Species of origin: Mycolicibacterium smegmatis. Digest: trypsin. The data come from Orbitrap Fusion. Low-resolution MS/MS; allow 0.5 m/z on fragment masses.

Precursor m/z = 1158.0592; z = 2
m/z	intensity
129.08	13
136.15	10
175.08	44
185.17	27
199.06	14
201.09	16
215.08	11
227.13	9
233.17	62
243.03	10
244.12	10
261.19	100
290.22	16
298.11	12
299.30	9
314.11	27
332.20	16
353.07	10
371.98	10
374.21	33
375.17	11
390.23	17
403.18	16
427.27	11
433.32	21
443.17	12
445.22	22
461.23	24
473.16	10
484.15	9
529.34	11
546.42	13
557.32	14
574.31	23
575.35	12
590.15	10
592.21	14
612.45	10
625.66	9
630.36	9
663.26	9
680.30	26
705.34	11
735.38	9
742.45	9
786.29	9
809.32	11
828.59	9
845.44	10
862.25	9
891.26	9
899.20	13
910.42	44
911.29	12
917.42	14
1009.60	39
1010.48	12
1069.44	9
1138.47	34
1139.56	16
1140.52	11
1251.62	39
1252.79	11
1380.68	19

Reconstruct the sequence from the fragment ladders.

Charge 2+ and m/z 1158.0592 put the neutral mass of the precursor at 2314.104 Da.

The y series goes from the C-terminus, and its starting value is water plus a proton (19.018):
y1 175.08: +156.06 = R
y2 290.22: +115.14 = D
y3 403.18: +112.96 = L/I
y5 680.30: +277.12 = tentatively N + Y, order unknown
y6 809.32: +129.02 = E
y7 910.42: +101.10 = T
y8 1009.60: +99.18 = V
y9 1138.47: +128.87 = E
y10 1251.62: +113.15 = L/I
y11 1380.68: +129.06 = E
Step from the final y ion to the whole peptide (MH+): 934.43 = an unassigned stretch

b-ion ladder, read starting at the N-terminus, from a single proton (1.007):
b2 261.19: +260.18 = tentatively E + M, or F + L/I, or L/I + M(+15.99), or P + Y, order unknown
b3 374.21: +113.02 = L/I
b4 445.22: +71.01 = A
b5 574.31: +129.09 = E
b6 705.34: +131.03 = M

Joining the ladders at b 705.34 and y 1380.68: 230.10 = tentatively D + D, or E + T, or M + V, order unknown

Partial sequence: {260.18}LAEM{230.10}ELEVTE{277.12}LDR. I and L are not distinguished.

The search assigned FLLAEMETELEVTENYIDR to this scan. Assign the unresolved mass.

260.18 Da is FL, whose residues add up to 260.152.
230.10 Da is ET, whose residues add up to 230.090.
277.12 Da is NY, whose residues add up to 277.106.
Total: 2314.104 Da calculated, 2314.104 Da from the precursor.

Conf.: high, 99%
Ion assignments:
| m/z | ion |
|---|---|
| 136.15 | Imm-Y |
| 175.08 | y(1) |
| 233.17 | a(2) |
| 261.19 | b(2) |
| 290.22 | y(2) |
| 374.21 | b(3) |
| 375.17 | b(3) isotope |
| 403.18 | y(3) |
| 427.27 | b(4)-H2O |
| 445.22 | b(4) |
| 574.31 | b(5) |
| 575.35 | b(5) isotope |
| 663.26 | y(5)-NH3 |
| 680.30 | y(5) |
| 705.34 | b(6) |
| 809.32 | y(6) |
| 910.42 | y(7) |
| 911.29 | y(7) isotope |
| 917.42 | b(8)-H2O |
| 1009.60 | y(8) |
| 1010.48 | y(8) isotope |
| 1138.47 | y(9) |
| 1139.56 | y(9) isotope |
| 1251.62 | y(10) |
| 1252.79 | y(10) isotope |
| 1380.68 | y(11) |